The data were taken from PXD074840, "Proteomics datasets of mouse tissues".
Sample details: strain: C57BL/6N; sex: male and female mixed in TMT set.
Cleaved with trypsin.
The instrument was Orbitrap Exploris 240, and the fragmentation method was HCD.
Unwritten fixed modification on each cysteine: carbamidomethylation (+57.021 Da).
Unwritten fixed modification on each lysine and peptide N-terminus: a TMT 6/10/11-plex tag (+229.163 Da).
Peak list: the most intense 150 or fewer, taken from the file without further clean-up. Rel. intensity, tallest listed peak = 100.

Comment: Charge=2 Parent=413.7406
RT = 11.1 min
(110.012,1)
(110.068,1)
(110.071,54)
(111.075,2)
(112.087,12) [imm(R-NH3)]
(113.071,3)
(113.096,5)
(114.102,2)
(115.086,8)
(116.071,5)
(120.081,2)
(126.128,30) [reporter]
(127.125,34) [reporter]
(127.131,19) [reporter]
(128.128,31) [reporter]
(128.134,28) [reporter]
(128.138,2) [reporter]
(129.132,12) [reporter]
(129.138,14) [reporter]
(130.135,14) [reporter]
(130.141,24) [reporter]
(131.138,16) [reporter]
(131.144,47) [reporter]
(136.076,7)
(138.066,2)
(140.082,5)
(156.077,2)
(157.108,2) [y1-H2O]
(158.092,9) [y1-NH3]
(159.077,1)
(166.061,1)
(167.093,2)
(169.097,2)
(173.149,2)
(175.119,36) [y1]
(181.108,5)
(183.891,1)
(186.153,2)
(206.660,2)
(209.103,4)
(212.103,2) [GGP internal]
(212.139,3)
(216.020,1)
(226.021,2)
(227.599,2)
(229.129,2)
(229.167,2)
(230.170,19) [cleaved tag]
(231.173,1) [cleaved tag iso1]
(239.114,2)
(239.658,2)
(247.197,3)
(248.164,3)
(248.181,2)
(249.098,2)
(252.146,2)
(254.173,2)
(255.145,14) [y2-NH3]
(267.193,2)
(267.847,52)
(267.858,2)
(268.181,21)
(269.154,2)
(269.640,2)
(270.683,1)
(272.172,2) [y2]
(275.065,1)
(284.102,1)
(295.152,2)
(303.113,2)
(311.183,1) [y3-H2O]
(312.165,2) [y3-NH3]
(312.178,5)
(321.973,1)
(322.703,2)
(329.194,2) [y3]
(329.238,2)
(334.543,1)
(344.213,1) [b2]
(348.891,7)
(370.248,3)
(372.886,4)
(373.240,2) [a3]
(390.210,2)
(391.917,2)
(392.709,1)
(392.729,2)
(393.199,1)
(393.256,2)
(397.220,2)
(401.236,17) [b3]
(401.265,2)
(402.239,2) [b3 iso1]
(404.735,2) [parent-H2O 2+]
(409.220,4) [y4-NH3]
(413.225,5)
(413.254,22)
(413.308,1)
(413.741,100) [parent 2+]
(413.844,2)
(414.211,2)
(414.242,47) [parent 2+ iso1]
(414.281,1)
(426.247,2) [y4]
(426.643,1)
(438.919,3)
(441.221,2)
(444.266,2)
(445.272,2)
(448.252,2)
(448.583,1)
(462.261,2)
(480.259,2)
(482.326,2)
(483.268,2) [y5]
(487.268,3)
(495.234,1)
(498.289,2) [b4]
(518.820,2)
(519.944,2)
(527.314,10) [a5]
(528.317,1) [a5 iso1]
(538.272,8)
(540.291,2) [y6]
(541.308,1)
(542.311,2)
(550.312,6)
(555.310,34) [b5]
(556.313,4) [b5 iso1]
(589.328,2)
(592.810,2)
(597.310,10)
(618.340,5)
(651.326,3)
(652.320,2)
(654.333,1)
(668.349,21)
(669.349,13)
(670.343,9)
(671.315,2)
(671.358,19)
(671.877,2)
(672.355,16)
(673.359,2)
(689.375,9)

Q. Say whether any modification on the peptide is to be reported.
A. Nope.

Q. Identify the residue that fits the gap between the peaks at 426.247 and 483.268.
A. Gap of 57.021 observed, consistent with residue mass 57.021 for glycine (G).

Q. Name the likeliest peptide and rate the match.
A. GGGPGPR [firm]

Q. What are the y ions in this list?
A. y1, y2, y3, y4, y5 and y6.

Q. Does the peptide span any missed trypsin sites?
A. Zero missed sites.

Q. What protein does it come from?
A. Ras-related protein R-Ras (Rras, P10833), residues 16 to 22; number of other genes with the same peptide: 2.

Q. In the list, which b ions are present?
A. b2, b3, b4 and b5.